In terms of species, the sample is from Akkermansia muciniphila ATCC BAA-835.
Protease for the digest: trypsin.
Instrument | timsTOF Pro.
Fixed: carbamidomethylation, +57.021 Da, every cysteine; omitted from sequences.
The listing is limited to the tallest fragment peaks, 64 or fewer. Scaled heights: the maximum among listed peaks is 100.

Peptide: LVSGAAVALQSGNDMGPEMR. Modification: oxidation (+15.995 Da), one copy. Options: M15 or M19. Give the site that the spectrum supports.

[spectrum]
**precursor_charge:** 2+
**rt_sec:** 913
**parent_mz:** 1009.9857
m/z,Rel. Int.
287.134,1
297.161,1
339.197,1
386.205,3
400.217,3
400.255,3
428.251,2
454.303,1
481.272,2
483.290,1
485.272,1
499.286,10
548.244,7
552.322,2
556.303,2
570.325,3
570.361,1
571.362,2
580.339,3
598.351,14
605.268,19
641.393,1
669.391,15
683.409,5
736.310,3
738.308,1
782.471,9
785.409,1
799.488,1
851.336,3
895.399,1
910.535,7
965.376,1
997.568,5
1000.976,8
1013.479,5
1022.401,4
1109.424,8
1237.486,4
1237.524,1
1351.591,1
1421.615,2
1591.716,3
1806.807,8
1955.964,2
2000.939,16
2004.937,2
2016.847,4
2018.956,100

LVSGAAVALQSGNDMGPEM[+15.9949]R, with M19 as the site. The site that agrees with y4 at 548.244 and y5 at 605.268 is M19 and not M15.

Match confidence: 0.99
Marked peaks:
ion	m/z
parent	2018.96
y5	605.27
b8	669.39
b7	598.35
b6	499.29
b9	782.47
y18	1806.81
y10	1109.42
parent-H2O++	1000.98
y4	548.24
b10	910.54
b11	997.57
y9	1022.40
y11	1237.49
b7-H2O	580.34
internal ALQS	400.22
a5	400.26
internal LQSG	386.21
y6	736.31
y7	851.34
y15	1591.72
b6-H2O	481.27
y13	1421.62
b5	428.25
a8	641.39
y8	965.38
a7	570.36
b4-H2O	339.20
y18-NH3++	895.40
internal SGAA	287.13